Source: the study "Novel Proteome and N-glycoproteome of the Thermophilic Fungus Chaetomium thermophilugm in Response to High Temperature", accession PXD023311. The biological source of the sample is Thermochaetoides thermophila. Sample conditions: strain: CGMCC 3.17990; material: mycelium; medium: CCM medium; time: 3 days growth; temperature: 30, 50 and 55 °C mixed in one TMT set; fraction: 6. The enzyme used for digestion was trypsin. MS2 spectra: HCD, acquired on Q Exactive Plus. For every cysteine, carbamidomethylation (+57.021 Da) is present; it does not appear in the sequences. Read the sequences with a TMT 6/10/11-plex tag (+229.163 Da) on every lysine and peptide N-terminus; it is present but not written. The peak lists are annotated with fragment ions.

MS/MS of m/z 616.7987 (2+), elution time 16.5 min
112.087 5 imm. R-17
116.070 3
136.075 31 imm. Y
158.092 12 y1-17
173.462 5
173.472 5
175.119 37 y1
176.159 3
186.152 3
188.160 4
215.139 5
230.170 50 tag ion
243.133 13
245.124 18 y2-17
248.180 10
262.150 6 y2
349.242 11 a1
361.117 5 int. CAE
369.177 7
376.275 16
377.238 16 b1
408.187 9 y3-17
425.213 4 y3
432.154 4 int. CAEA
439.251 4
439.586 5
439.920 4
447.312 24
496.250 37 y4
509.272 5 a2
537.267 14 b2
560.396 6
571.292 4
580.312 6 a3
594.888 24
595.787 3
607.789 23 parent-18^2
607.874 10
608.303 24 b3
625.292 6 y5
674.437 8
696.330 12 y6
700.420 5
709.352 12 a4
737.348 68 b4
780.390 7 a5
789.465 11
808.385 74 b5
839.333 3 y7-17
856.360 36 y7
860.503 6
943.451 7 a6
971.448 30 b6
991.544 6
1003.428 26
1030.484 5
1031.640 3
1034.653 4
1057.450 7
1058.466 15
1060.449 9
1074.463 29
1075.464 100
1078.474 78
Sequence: FCAEAYSR [0.99]
Formula: C51[13C]4H82N13[15N]O16S
Calculated mass: 1231.5858 Da
Mass error: -2.4 ppm
Matched intensity: 55%
Cleavages seen: 7 of 7
Protein's organism: Chaetomium thermophilum
Observed mass: 1231.583 Da
Order taken from the database: none